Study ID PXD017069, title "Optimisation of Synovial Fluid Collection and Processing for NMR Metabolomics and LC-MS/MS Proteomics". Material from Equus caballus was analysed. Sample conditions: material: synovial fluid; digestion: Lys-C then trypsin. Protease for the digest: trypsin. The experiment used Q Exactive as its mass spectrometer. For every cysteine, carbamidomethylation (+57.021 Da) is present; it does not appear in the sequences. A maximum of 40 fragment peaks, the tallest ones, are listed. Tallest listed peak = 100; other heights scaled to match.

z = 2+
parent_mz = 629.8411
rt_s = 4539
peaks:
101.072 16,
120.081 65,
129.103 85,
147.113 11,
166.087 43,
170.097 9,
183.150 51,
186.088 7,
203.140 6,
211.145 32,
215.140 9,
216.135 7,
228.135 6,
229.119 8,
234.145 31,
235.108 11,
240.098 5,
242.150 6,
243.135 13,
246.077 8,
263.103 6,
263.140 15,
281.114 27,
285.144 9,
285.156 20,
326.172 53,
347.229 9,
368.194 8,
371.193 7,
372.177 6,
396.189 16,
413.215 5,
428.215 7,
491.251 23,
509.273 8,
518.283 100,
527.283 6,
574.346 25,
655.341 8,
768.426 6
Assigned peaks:
166.087 y_1
281.114 y_2
491.251 y_4
243.135 b_2
371.193 b_3
428.215 b_4
527.283 b_5
655.341 b_6
768.426 b_7
263.103 y_2-H2O
509.273 b_5-H2O
215.140 a_2
285.156 internal QGV
326.172 internal PLD
413.215 internal QGVQ
101.072 Imm-Q
120.081 Imm-F
Suggested sequence: LEQGVQLPLDF - 99%
Molecular formula: C58H91N13O18 | Theoretical neutral mass: 1257.6605 Da | Organism: Equus caballus | Precursor neutral mass: 1257.668 Da | Residues the ladder does not order: L1-E2, P8-L9